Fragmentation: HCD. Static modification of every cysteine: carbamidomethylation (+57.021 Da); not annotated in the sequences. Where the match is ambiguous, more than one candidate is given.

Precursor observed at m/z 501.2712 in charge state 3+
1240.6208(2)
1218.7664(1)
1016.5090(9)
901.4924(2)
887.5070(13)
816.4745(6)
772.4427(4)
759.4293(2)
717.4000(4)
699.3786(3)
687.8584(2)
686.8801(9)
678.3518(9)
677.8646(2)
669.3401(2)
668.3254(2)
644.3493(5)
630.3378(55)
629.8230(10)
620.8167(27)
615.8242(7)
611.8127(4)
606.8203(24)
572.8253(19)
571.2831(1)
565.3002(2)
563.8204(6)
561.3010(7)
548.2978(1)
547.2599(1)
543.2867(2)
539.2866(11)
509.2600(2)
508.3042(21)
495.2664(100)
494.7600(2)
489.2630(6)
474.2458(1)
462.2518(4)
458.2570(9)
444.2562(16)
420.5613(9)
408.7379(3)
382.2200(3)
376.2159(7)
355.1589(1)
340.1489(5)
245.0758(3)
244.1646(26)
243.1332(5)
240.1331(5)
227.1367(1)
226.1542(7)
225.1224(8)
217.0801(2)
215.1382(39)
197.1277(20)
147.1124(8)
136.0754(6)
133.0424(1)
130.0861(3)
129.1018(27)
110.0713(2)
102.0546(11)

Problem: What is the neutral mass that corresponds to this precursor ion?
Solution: The calculation (m/z − 1.00728) × 3 returns 1500.792 Da.

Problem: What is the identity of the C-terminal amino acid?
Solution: Lysine (K).

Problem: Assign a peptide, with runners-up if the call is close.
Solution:
* ELDEKAVRPGYPK (confident, 99%)

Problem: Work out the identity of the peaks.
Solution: 147.1124 = y1+ +K, 244.1646 = y2+ +P, 561.3010 = y5+ +PGY, 717.4000 = y6+ +R, 816.4745 = y7+ +V, 408.7379 = y7++, 887.5070 = y8+ +A, 444.2562 = y8++, 508.3042 = y9++ +K, 572.8253 = y10++ +E, 382.2200 = y10+++, 630.3378 = y11++ +D, 420.5613 = y11+++, 686.8801 = y12++ +L, 458.2570 = y12+++, 243.1332 = b2+ +EL, 629.8230 = b11++, 678.3518 = b12++ +P, 129.1018 = y1-H2O+, 130.0861 = y1-NH3+, 226.1542 = y2-H2O+, 227.1367 = y2-NH3+, 563.8204 = y10-H2O++, 225.1224 = b2-H2O+, 340.1489 = b3-H2O+, 668.3254 = b6-H2O+, 462.2518 = b8-H2O++, 539.2866 = b10-H2O++, 1240.6208 = b11-H2O+, 620.8167 = b11-H2O++, 669.3401 = b12-H2O++, 102.0546 = a1+, 215.1382 = a2+, 495.2664 = precursor-H2O+++, 217.0801 = internal DE-CO, 245.0758 = internal DE, 474.2458 = internal RPGY, 136.0754 = Y immonium